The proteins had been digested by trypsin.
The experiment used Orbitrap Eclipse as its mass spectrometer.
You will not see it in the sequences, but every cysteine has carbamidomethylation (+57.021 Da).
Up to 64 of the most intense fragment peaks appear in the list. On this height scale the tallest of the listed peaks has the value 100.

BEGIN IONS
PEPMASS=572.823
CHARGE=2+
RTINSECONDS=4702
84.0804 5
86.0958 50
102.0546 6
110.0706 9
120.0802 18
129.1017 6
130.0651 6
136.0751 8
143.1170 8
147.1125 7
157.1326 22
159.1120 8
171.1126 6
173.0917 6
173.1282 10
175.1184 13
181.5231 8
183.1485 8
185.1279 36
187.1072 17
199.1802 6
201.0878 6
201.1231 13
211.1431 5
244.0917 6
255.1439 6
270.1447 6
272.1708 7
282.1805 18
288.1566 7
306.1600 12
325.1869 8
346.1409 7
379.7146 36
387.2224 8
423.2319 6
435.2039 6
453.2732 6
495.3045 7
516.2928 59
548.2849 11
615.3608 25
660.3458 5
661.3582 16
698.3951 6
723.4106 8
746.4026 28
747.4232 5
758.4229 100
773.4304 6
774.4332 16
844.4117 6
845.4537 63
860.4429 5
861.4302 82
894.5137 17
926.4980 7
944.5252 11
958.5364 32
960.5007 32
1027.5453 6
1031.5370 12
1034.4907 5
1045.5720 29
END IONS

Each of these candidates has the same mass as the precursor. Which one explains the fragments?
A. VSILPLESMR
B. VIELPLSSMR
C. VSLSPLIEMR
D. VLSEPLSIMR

C, which is VSLSPLIEMR. The number of matched b and y ions is 7 for A, 3 for B, 12 for C and 5 for D.

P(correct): 99%
Assignments:
  175.1184 y1
  306.1600 y2
  435.2039 y3
  548.2849 y4
  758.4229 y6
  379.7146 y6++
  845.4537 y7
  423.2319 y7++
  958.5364 y8
  1045.5720 y9
  187.1072 b2
  387.2224 b4
  282.1805 b3-H2O
  159.1120 a2
  173.1282 internal SL-CO
  183.1485 internal PL-CO
  201.1231 internal SL
  211.1431 internal PL
  270.1447 internal SLS-H2O
  288.1566 internal SLS
  453.2732 internal PLIE
  86.0958 Imm-L/I
  102.0546 Imm-E